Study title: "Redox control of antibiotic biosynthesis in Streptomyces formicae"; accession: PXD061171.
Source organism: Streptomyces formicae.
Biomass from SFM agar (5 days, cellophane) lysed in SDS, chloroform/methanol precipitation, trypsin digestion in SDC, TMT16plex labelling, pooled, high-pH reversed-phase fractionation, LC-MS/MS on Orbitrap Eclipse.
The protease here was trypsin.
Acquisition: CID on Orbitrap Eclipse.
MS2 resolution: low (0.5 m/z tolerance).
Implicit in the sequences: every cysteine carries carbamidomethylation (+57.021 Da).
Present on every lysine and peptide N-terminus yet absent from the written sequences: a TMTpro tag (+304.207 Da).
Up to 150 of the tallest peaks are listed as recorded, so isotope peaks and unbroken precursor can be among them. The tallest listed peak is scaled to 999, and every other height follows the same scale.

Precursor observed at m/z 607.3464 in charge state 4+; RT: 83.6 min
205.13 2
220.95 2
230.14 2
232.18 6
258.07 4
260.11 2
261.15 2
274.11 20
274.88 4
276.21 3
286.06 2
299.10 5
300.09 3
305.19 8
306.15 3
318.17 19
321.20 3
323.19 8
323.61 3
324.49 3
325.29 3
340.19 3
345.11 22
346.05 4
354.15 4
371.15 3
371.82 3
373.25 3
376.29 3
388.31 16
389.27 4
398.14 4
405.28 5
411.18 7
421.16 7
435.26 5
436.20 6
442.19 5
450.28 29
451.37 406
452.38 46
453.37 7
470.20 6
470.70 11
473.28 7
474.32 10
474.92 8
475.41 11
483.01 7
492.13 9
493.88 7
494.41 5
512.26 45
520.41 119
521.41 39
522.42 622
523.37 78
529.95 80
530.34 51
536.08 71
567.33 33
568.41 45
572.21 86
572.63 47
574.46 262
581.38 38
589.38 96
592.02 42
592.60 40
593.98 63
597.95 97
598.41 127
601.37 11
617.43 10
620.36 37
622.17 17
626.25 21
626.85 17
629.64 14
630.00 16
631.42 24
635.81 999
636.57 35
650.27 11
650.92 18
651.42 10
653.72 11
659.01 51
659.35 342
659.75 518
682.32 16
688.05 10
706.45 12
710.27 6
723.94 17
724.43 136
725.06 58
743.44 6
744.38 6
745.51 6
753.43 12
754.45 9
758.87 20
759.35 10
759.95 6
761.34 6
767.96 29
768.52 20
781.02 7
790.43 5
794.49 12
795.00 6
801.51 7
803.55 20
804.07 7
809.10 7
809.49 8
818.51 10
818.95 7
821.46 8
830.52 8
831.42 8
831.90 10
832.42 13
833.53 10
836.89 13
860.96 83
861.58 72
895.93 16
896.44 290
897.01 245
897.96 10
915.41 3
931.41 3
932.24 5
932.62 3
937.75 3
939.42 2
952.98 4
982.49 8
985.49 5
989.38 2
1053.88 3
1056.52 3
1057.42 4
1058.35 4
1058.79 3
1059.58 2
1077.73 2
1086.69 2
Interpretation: IGAAHSVVFGGFSADAIAK
Est. probability: 99%
Other contenders: n/a
Elemental formula: C99[13C]14H178N24[15N]4O30
Precursor error: -2.1 ppm
Bonds covered: 9 of 18
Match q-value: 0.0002
Measured neutral mass: 2425.356 Da
Residues whose order the peaks leave open: I1-V8, G11-F12, A14-D15
Fragment matches: y1 (451.37); y2 (522.42); y3 (635.81); y9^2 (592.60); b8^2 (520.41); b9^2 (593.98); b12^2 (724.43); b13^2 (767.96); b15^2 (860.96); a4 (589.38); b16^2 or y15-H2O^2 (896.44); y1 13C (452.38); y2 13C (523.37)